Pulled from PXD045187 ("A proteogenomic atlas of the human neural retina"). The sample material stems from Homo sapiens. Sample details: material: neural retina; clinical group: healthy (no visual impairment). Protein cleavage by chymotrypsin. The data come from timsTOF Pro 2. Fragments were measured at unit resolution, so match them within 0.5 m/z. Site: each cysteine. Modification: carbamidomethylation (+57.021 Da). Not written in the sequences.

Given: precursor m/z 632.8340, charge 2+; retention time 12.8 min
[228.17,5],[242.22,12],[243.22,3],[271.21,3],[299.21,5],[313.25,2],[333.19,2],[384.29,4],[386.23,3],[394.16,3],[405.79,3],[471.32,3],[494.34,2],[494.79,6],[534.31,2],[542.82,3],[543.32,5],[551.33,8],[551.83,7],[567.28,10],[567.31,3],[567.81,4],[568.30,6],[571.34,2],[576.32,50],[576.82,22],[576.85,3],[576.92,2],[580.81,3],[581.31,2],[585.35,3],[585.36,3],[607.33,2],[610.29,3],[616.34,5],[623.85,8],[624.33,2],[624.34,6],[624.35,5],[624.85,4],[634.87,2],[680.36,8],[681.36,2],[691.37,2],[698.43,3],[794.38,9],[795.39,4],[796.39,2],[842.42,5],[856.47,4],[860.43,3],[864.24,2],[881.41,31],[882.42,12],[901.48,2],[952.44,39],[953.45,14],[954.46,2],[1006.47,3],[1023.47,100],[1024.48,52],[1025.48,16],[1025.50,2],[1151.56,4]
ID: LKAASNLRDNY
Match confidence: secure
Competing matches: -
Modified residues: none; Chemical formula: C54H89N17O18; Theoretical neutral mass: 1263.6571 Da; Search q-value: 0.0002; Observed mass: 1263.653 Da
Fragment matches:
242.22 b2
313.25 b3
384.29 b4
394.16 y3-NH3
471.32 b5
567.28 y4
576.32 y10²⁺
585.36 b6
623.85 prec-H2O²⁺
698.43 b7
794.38 y6
795.39 y6 isotope
881.41 y7
882.42 y7 isotope
952.44 y8
953.45 y8 isotope
1006.47 y9-NH3
1023.47 y9
1024.48 y9 isotope
1151.56 y10